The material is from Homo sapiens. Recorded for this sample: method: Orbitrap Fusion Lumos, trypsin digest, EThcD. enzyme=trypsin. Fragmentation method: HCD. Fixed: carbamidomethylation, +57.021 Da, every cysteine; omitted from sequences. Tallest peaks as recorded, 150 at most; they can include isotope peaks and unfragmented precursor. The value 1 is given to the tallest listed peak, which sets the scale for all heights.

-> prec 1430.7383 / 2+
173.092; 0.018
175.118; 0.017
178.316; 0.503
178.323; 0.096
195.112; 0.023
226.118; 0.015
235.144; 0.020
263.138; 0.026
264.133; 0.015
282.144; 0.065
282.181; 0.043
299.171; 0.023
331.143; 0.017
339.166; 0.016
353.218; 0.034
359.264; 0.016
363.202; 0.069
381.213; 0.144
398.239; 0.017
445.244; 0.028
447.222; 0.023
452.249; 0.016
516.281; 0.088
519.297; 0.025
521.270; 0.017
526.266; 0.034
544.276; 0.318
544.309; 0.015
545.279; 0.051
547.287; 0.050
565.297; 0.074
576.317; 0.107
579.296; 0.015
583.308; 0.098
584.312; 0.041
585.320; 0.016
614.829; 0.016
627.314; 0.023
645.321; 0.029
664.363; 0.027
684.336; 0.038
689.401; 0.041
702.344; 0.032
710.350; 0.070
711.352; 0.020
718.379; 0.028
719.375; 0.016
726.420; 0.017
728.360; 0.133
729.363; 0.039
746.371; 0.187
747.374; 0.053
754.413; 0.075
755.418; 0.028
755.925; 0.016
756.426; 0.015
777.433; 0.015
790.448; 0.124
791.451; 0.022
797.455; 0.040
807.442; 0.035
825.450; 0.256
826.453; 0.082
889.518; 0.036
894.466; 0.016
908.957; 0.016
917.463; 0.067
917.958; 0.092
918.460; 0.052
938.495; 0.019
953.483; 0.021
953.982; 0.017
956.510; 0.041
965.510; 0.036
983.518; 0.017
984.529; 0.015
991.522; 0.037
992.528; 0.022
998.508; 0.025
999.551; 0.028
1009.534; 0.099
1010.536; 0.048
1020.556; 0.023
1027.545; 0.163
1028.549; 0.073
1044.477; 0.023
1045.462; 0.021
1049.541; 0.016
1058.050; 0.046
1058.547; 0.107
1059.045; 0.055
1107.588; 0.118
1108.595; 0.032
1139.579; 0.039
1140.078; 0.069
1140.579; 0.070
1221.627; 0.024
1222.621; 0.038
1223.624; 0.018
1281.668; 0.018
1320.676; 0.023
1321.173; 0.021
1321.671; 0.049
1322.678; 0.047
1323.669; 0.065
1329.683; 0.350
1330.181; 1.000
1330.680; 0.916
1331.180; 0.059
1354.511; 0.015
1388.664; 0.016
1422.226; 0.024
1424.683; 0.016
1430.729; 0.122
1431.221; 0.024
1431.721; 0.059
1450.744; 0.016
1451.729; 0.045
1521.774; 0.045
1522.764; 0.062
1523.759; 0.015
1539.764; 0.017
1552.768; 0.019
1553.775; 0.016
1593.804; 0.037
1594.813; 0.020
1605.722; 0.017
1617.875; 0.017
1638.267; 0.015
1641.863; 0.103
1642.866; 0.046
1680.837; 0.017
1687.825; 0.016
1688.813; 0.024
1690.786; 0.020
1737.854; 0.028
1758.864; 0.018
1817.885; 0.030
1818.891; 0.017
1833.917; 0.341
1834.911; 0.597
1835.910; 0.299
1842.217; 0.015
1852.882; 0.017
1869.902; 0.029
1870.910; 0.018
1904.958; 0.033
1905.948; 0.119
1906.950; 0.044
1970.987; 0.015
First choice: TTPPSVYPLAPGSAAQTNSMVTLGCLVK
Probability: 99%
PTMs: only the fixed ones
Calculated monoisotopic mass: 2859.4511 Da
Precursor mass error: +3.8 ppm
Matched intensity: 68%
Bond coverage: 16 of 27
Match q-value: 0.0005
Neutral mass: 2859.462 Da
Stretches of unproven order: P3-V6, P8-L9, P11-A14, Q16-T17, L26-K28
Explained peaks:
359.26	y3
519.30	y4
576.32	y5
689.40	y6
790.45	y7
889.52	y8
1020.56	y9
1107.59	y10
1221.63	y11
1450.74	y13
1521.77	y14
1833.92	y18
917.46	y18^2
1904.96	y19
1058.05	y21^2
1139.58	y22^2
1329.68	y26^2
583.31	b6
746.37	b7
956.51	b9
1027.55	b10
908.96	y18-NH3^2
1049.54	y21-NH3^2
1320.68	y26-H2O^2
282.14	b3-H2O
565.30	b6-H2O
728.36	b7-H2O
938.50	b9-H2O
1321.67	b14-H2O
718.38	a7
999.55	a10
1422.23	precursor-NH3^2
1430.73	precursor^2
226.12	internal APG
282.18	internal PLA
331.14	internal LGC
381.21	internal PPSV
445.24	internal YPLA
447.22	internal PSVY
544.28	internal PPSVY
545.28	internal PPSVY iso1
584.31	b6 iso1
585.32	b6 iso2
729.36	b7-H2O iso1
747.37	b7 iso1
791.45	y7 iso1
917.96	y18^2 iso1
918.46	y18^2 iso2
1028.55	b10 iso1
1058.55	y21^2 iso1
1059.05	y21^2 iso2
1108.60	y10 iso1
1140.08	y22^2 iso1
1140.58	y22^2 iso2
1321.17	y26-H2O^2 iso1
1322.68	b14-H2O iso1
1330.18	y26^2 iso1
1330.68	y26^2 iso2
1331.18	y26^2 iso3
1431.22	precursor^2 iso1
1431.72	precursor^2 iso2
1522.76	y14 iso1
1523.76	y14 iso2
1834.91	y18 iso1
1835.91	y18 iso2